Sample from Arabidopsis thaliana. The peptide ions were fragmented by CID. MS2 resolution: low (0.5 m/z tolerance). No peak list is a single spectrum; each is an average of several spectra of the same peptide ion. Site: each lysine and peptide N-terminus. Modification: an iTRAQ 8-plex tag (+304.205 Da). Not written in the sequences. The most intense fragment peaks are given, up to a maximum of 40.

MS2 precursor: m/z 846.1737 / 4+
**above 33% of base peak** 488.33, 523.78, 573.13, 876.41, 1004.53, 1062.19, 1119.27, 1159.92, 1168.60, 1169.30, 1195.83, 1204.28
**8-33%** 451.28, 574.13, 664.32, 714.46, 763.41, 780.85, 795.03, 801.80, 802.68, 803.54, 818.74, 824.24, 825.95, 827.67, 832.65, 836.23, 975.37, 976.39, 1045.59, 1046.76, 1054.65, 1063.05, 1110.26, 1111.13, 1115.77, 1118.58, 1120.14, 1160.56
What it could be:
* DDVELVAVNDPFITTEYM(+15.99)TYM(+15.99)FK [90%]
Modifications: oxidation on M18 and oxidation on M21 | Chemical formula: C139[13C]14H233N31[15N]2O48S2 | Calculated monoisotopic mass: 3380.6658 Da | Share of listed intensity explained: 37% | Backbone bonds with an ion: 9 of 22
Peak assignments: 1119.27 -> y15++ | 1004.53 -> y13++ | 1168.60 -> y16++ | 876.41 -> b5+ | 1062.19 -> y14++ | 1204.28 -> y17++ | 1046.76 -> b7+ | 825.95 -> y10++ | 975.37 -> b6+ | 451.28 -> y1+ | 763.41 -> b4+ | 976.39 -> b6+ iso1